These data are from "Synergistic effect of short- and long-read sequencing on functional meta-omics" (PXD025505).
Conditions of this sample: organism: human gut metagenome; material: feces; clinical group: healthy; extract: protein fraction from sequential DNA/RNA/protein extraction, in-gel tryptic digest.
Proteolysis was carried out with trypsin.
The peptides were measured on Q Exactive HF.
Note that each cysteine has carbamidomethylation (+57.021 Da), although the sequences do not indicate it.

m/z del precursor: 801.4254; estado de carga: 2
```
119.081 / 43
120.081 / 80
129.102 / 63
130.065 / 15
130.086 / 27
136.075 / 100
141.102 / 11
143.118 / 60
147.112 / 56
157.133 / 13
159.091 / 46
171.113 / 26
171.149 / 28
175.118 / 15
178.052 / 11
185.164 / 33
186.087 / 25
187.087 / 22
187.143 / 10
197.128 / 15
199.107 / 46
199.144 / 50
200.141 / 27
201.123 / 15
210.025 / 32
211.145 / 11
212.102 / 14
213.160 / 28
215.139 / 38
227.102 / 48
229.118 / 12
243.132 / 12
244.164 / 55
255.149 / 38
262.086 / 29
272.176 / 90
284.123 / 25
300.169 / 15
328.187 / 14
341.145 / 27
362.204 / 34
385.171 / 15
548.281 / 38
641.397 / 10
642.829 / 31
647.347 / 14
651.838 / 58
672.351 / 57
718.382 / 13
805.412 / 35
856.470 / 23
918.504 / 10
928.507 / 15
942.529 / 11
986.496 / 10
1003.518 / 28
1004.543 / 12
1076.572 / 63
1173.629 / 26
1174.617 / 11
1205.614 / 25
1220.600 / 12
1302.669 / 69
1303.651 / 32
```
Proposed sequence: WLPEGTLSAVWNTK - fairly high
Modifications: none | Theoretical neutral mass: 1600.8249 Da | Error: +7.1 ppm | Explained intensity: 37% | Precursor neutral mass: 1600.836 Da
Peaks accounted for:
129.10,y1-18
130.09,y1-17
147.11,y1
159.09,Imm-W
272.18,a2
284.12,internal PEG
300.17,b2
362.20,y3
385.17,internal PEGT
548.28,y4
642.83,y12-18(2+)
647.35,y5
651.84,y12(2+)
718.38,y6
805.41,y7
918.50,y8
1076.57,y10
1205.61,y11
1302.67,y12